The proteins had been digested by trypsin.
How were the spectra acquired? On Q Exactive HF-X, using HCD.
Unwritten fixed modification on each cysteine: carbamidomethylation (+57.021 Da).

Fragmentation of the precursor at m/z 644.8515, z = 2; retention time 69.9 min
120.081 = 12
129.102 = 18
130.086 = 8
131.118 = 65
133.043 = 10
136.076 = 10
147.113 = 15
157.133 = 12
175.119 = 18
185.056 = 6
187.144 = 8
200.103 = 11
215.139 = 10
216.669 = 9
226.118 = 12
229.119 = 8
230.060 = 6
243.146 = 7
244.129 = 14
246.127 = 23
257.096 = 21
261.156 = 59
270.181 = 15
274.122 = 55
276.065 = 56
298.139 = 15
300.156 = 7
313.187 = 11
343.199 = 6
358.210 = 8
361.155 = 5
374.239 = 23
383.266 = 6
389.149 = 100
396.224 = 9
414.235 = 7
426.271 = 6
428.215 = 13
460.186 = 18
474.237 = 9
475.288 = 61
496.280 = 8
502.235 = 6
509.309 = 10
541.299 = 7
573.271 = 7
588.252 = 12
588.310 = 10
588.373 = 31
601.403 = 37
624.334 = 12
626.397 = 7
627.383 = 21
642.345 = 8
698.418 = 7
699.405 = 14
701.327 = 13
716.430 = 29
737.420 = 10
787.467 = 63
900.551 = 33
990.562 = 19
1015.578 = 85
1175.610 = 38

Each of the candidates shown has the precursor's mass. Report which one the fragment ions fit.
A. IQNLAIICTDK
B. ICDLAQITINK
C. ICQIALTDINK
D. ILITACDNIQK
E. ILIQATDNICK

B fits best. The number of matched b and y ions is 3 for A, 16 for B, 7 for C, 3 for D and 3 for E.

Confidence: confident, 99%
Peaks accounted for: 129.10: y1-H2O; 130.09: y1-NH3; 133.04: imm(C(cam)); 147.11: y1; 187.14: int. IT-CO; 200.10: int. AQ; 215.14: int. IT; 229.12: int. DL; 243.15: y2-H2O; 244.13: y2-NH3; 246.13: a2; 261.16: y2; 274.12: b2; 276.07: int. CD; 300.16: int. DLA; 313.19: int. LAQ; 343.20: int. QIT; 361.16: a3; 374.24: y3; 389.15: b3; 414.24: int. AQIT; 426.27: int. LAQI; 428.22: int. DLAQ; 460.19: int. CDLA; 474.24: a4; 475.29: y4; 502.24: b4; 573.27: b5; 588.31: y10^2; 588.37: y5; 698.42: y6-H2O; 699.41: y6-NH3; 701.33: b6; 716.43: y6; 787.47: y7; 900.55: y8; 1015.58: y9; 1175.61: y10